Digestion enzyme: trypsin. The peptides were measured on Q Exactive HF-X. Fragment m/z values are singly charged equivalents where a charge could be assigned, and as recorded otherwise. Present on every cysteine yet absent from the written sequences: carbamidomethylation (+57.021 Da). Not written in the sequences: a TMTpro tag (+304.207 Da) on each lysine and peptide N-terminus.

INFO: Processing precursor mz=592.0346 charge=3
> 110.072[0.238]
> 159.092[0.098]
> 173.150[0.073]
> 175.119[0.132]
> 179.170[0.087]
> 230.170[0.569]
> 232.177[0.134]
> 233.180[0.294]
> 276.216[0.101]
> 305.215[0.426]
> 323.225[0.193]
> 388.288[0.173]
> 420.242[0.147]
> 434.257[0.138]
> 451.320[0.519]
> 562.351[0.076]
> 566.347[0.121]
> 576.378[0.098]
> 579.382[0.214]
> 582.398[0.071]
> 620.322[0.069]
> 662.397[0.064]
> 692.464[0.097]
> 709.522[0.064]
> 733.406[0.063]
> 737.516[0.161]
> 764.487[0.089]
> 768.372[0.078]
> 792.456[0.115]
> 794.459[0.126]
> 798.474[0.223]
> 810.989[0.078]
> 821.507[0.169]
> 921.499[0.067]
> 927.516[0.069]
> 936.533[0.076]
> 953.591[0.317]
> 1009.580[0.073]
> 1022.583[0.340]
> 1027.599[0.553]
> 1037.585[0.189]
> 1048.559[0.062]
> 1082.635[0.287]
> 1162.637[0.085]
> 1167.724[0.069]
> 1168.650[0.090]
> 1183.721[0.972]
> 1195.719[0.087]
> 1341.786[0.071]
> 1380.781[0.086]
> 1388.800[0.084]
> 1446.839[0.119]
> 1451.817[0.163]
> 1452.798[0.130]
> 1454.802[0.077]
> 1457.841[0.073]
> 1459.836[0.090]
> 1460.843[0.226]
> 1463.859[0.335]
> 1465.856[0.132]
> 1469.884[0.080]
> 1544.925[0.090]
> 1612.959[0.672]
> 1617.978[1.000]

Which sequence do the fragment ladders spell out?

Precursor (3+) at m/z 592.0346: neutral mass 1773.082 Da.

Reading the y ions from the C-terminus, with water plus a proton (19.018) as the start:
y1 451.320: +432.302 = K(+304.21)
y2 579.382: +128.062 = Q
y3 692.464: +113.082 = L/I
y4 821.507: +129.043 = E
y5 936.533: +115.026 = D
y6 1037.585: +101.052 = T
Gap from the last y ion to MH+: 736.50 = K(+304.21) with the terminal +304.21

b series, N-terminal residue first, counted from a proton (1.007):
b1 737.516: +736.509 = K(+304.21) with the terminal +304.21
b3 953.591: +216.075 = maybe D + T, or E + S; order not shown
b4 1082.635: +129.044 = E
b5 1195.719: +113.084 = L/I
MH+ - H2O - last b ion: 560.36 = maybe K(+304.21) + Q; order not shown

Spectrum assigned to KTDEIQK (calc. 1773.082 Da). Caveat: nothing in these steps tells L from I.

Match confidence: 0.98
Matched peaks: 451.320 y1; 305.215 cleaved tag; 953.591 b3; 1082.635 b4; 579.382 y2; 1037.585 y6; 821.507 y4; 737.516 b1; 692.464 y3; 1195.719 b5; 936.533 y5; 562.351 y2-NH3; 1167.724 a5; 662.397 b6^2; 709.522 a1